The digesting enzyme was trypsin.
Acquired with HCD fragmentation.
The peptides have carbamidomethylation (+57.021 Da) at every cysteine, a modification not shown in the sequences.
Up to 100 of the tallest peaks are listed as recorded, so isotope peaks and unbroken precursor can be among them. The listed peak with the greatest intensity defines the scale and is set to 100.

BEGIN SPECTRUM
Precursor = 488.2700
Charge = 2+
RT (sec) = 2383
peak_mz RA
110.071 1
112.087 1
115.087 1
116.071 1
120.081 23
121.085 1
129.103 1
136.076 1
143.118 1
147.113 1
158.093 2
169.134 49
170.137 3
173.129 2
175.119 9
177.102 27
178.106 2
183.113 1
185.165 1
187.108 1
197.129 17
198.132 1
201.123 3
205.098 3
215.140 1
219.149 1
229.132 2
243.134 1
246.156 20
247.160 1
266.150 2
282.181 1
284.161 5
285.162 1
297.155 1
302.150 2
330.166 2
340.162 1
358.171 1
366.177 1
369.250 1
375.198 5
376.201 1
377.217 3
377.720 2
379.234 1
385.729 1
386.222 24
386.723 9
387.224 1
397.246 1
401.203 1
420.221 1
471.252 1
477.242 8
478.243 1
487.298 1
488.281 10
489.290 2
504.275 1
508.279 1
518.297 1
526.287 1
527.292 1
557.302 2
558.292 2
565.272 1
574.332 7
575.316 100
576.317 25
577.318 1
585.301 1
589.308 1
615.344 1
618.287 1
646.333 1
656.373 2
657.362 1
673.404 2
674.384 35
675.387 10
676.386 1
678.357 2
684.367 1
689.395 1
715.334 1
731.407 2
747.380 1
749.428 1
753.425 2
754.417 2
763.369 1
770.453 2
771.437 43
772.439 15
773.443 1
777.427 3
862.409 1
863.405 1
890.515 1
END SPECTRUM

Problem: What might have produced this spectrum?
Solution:
  GFPVSLQ(+0.98)AR [strong, 90%]

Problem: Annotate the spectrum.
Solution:
112.087,R-17 immonium
120.081,F immonium
121.085,F immonium iso1
158.093,y1-17
169.134,int(PV-28)
170.137,int(PV-28) iso1
173.129,int(SL-28)
175.119,y1
177.102,a2
178.106,a2 iso1
183.113,int(SL-18)
187.108,int(VS)
197.129,int(PV)
198.132,int(PV) iso1
201.123,int(SL)
205.098,b2
215.140,int(LQ(+0.98)-28)
229.132,y2-17
243.134,int(LQ(+0.98))
246.156,y2
247.160,y2 iso1
266.150,int(PVS-18)
284.161,int(PVS)
285.162,int(PVS) iso1
302.150,b3
330.166,int(SLQ(+0.98))
358.171,y3-17
375.198,y3
376.201,y3 iso1
377.217,y7-18^2
377.720,y7-18^2 iso1
386.222,y7^2
386.723,y7^2 iso1
387.224,y7^2 iso2
397.246,int(PVSL)
401.203,int(SLQ(+0.98)A)
471.252,y4-17
526.287,int(PVSLQ(+0.98))
527.292,int(PVSLQ(+0.98)) iso1
557.302,y5-18
558.292,y5-17
575.316,y5
576.317,y5 iso1
577.318,y5 iso2
656.373,y6-18
657.362,y6-17
674.384,y6
675.387,y6 iso1
676.386,y6 iso2
753.425,y7-18
754.417,y7-17
771.437,y7
772.439,y7 iso1
773.443,y7 iso2

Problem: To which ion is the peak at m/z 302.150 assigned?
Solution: m/z 302.150 is b3: the first 3 residues (GFP), charge 1+.

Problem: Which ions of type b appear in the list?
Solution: b2 and b3.